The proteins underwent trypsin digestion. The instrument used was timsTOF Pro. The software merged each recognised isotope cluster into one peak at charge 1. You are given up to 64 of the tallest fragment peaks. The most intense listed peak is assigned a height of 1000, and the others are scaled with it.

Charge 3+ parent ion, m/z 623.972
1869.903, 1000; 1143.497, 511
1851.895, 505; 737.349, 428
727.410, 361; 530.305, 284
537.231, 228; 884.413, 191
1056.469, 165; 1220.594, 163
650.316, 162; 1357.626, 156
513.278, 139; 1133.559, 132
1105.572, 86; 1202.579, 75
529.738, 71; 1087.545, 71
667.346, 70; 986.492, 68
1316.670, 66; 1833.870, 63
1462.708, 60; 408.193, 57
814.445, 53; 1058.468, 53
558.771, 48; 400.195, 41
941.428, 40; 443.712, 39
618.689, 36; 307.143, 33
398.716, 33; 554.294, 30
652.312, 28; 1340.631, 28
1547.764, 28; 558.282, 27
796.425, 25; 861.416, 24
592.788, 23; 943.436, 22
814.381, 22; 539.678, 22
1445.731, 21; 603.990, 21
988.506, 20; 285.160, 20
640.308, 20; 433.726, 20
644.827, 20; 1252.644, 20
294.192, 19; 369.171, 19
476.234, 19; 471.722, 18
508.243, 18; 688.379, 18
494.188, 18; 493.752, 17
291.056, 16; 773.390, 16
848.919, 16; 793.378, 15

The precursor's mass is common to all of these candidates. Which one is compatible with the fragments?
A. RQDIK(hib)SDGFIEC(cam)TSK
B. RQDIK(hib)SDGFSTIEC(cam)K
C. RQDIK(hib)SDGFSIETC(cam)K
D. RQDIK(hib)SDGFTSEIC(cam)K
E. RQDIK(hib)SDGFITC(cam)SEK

The answer is RQDIK(hib)SDGFSIETC(cam)K, option C. Matched b and y fragment ions: 15 for A, 18 for B, 22 for C, 16 for D and 15 for E.

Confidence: very likely, 90%
Assigned peaks: y2 at 307.14, y6^2 at 369.17, b6-18^2 at 398.72, b3 at 400.20, y3 at 408.19, b8^2 at 493.75, b4 at 513.28, y4 at 537.23, b9-18^2 at 558.28, b9-17^2 at 558.77, y5 at 650.32, b11^2 at 667.35, b5 at 727.41, y6 at 737.35, b13-18^2 at 773.39, y13^2 at 793.38, b6-18 at 796.43, b6 at 814.45, y7 at 884.41, y8 at 941.43, b8 at 986.49, y9 at 1056.47, b9 at 1133.56, y10 at 1143.50, b10-18 at 1202.58, b10 at 1220.59, b11-17 at 1316.67, y11 at 1357.63, b12 at 1462.71, precursor at 1869.90